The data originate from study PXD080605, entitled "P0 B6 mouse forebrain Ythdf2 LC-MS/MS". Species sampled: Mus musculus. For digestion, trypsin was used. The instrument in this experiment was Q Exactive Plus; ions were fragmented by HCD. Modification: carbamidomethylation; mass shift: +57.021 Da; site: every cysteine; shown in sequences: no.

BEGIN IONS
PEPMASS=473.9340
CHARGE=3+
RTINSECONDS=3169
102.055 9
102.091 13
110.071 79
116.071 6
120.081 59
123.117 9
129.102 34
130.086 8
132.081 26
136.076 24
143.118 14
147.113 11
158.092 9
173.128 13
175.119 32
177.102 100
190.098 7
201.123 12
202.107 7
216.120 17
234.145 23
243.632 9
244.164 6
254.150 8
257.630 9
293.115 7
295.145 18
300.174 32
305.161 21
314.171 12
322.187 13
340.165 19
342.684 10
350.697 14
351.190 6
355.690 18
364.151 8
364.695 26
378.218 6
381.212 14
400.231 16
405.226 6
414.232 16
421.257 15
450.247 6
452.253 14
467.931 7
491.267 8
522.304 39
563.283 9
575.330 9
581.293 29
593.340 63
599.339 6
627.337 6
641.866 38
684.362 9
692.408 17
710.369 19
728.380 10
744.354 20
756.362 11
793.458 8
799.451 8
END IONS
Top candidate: HGRYLTVATVFR, 99%
Modified residues: none; Elemental formula: C65H102N20O16; Share of listed intensity explained: 52%; Residues the ladder does not order: G2-R3
Annotation:
- y(1), 175.119
- y(2), 322.187
- y(3), 421.257
- y(4), 522.304
- y(5), 593.340
- y(6), 692.408
- y(7), 793.458
- y(11)(2+), 641.866
- b(3), 351.190
- b(4)(2+), 257.630
- b(5), 627.337
- b(5)(2+), 314.171
- b(6), 728.380
- b(6)(2+), 364.695
- b(7)(2+), 414.232
- y(1)-17, 158.092
- y(2)-17, 305.161
- y(5)-18, 575.330
- b(6)-18, 710.369
- b(6)-18(2+), 355.690
- b(7)-18(2+), 405.226
- b(9)-18(2+), 491.267
- a(5), 599.339
- precursor-18(3+), 467.931
- TV-28 internal, 173.128
- TV internal, 201.123
- Imm-H, 110.071
- Imm-F, 120.081
- Imm-Y, 136.076